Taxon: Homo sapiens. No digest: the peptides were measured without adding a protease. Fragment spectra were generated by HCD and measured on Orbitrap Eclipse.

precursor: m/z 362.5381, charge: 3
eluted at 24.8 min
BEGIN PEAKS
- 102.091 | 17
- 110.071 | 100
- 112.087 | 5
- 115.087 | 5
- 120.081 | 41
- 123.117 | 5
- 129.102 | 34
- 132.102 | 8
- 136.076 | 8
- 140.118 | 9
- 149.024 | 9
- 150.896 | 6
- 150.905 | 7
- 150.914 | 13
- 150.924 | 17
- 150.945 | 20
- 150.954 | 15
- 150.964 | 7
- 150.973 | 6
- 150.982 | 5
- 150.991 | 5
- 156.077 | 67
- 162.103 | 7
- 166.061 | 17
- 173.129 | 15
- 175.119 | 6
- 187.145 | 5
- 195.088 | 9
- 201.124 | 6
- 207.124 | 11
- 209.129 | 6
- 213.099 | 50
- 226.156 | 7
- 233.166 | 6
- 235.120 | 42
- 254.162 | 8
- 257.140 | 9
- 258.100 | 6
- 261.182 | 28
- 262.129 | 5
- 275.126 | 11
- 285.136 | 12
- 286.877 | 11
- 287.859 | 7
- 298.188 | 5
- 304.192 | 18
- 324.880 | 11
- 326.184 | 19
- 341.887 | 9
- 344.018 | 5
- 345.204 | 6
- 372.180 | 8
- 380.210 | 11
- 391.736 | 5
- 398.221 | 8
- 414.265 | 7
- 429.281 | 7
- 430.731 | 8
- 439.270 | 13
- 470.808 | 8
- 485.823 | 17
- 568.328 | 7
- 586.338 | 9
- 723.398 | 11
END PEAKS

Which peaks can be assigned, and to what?
156.077 [y1], 213.099 [y2], 326.184 [y3], 439.270 [y4], 586.338 [y5], 723.398 [y6], 430.731 [y7^2], 226.156 [b2], 195.088 [y2-H2O], 209.129 [b2-NH3], 345.204 [b3-H2O], 372.180 [int. PHH], 398.221 [int. HFL], 110.071 [Imm-H], 120.081 [Imm-F]

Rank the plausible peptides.
KPHHFLLGH, 0.99